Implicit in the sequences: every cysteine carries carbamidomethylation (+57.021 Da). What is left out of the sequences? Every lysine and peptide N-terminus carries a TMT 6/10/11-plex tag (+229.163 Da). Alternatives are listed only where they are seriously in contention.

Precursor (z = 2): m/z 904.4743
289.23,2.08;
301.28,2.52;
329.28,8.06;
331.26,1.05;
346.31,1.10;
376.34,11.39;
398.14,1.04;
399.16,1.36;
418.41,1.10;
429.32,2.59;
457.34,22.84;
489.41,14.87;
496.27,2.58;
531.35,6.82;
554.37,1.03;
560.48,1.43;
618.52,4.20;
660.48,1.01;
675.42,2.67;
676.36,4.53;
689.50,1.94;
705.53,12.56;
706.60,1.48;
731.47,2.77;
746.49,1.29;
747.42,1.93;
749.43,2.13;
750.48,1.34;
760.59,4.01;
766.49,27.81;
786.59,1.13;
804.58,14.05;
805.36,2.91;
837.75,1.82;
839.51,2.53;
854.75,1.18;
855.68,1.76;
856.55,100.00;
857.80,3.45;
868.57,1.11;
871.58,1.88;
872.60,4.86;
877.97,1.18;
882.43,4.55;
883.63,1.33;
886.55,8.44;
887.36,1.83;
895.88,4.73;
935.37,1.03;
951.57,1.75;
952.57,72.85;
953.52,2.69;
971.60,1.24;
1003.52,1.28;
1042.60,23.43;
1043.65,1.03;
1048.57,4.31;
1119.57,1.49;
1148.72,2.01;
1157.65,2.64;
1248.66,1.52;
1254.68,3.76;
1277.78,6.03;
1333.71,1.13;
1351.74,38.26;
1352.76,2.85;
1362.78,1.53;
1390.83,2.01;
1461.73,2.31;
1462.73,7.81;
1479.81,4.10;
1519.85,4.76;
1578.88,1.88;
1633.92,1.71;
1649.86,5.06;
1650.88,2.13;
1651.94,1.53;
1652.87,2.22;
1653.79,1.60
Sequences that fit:
1. VQPPDADPVEIENR - 99%
Theoretical neutral mass: 1806.9315 Da | Backbone bonds with an ion: 11 of 13 | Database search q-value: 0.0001 | Residues whose order the peaks leave open: A6-D7, P8-V9
Marked peaks: 289.23 [y2]; 301.28 [a1]; 329.28 [b1]; 429.32 [a2]; 457.34 [b2]; 531.35 [y4]; 676.36 [y12²⁺]; 731.47 [y13-H2O²⁺]; 749.43 [b5-NH3]; 750.48 [b5-NH3 iso1]; 766.49 [b5]; 839.51 [y7-NH3]; 856.55 [y7]; 952.57 [b7]; 1042.60 [y9]; 1043.65 [y9 iso1]; 1148.72 [b9]; 1157.65 [y10]; 1254.68 [y11]; 1277.78 [b10]; 1351.74 [y12]; 1352.76 [y12 iso1]; 1390.83 [b11]; 1461.73 [y13-H2O]; 1462.73 [y13-NH3]; 1479.81 [y13]; 1519.85 [b12]; 1633.92 [b13]

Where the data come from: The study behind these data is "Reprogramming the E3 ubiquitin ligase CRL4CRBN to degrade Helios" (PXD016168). The sample comes from Homo sapiens. Sample details: run type: fraction series; strain: Jurkat; material: cells; health: T-cell acute lymphoblastic leukemia cell line; time: 4 hours; tmt channels: vehicle (DMSO) x3, ALV1 1 µM, ALV2 1 µM; fraction: 14. For digestion, trypsin was used. Acquisition: CID on Orbitrap Fusion Lumos. Fragment masses are of low resolution, good to about 0.5 m/z.